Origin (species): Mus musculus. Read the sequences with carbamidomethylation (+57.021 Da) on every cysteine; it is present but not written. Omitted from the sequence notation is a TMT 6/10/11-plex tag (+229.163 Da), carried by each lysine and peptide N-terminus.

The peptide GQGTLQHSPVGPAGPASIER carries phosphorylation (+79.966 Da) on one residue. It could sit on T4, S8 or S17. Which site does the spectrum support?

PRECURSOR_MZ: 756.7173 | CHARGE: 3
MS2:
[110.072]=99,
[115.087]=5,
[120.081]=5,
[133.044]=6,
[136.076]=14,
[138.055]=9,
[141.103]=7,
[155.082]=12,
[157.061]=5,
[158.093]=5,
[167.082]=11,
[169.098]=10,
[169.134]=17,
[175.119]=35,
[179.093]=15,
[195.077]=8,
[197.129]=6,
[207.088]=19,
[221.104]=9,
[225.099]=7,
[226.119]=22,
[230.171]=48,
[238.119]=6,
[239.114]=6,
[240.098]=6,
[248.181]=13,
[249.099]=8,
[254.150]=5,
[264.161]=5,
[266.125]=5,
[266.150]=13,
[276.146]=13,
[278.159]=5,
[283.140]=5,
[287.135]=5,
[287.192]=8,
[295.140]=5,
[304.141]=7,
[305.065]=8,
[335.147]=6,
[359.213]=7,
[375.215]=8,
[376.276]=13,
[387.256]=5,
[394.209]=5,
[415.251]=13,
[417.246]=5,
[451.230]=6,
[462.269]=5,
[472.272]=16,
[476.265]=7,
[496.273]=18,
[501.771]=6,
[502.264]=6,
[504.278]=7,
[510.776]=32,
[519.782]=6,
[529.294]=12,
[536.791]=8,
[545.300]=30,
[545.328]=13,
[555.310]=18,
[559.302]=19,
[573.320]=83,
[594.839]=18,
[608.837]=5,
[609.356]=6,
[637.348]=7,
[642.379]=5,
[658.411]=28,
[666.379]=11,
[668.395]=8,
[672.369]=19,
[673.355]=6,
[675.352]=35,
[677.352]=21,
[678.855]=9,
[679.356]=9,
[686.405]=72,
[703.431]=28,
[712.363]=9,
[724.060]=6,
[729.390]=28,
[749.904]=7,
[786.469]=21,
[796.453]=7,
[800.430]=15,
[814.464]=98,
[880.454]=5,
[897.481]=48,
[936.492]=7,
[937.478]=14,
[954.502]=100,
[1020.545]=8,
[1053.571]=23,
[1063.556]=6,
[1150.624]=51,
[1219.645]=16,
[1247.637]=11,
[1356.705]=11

Ion(s) b4 at 573.320, b5 at 686.405 and b6 at 814.464: match for S8, no match for T4. y9 at 897.481, y10 at 954.502 and y12 at 1150.624: consistent with S8, not with S17. S8 is the modified position, so the peptide reads GQGTLQHS[Phospho]PVGPAGPASIER.

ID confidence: 99%
Annotation:
ion	m/z
y10	954.502
imm. H	110.072
b6	814.464
b4	573.320
b5	686.405
y12	1150.624
intact tag	230.171
y9	897.481
y1	175.119
b8-H3PO4(2+)	510.776
a5	658.411
y7	729.390
y11	1053.571
GPA internal	226.119
a6	786.469
y6	672.369
b9-H3PO4(2+)	559.302
b4-H2O	555.310
PV-CO internal	169.134
y13-H3PO4	1219.645
b3	472.272
y8	800.430
y10-NH3	937.478
b2	415.251
a4	545.328
GP internal	155.082
y14-H3PO4	1356.705
PA internal	169.098
y7-NH3	712.363
y14-H3PO4(2+) isotope	679.356
y14-H3PO4(2+)	678.855
b8-H3PO4	1020.545
b1	287.192
b5-H2O	668.395
HS[Phospho] internal	305.065
b11-H3PO4(2+)	637.348
b14-H3PO4(2+)	749.904
y10-H2O	936.492
b7(2+)	476.265
b6-H2O	796.453
PA-CO internal	141.103
y4	504.278
PV internal	197.129
p-H3PO4(3+)	724.060
QH internal	266.125
PVG internal	254.150
y9-NH3	880.454
y1-NH3	158.093
y3	417.246
b10-H3PO4(2+)	608.837
a2	387.256
y2-NH3	287.135
GPAG internal	283.140
PAGPA internal	394.209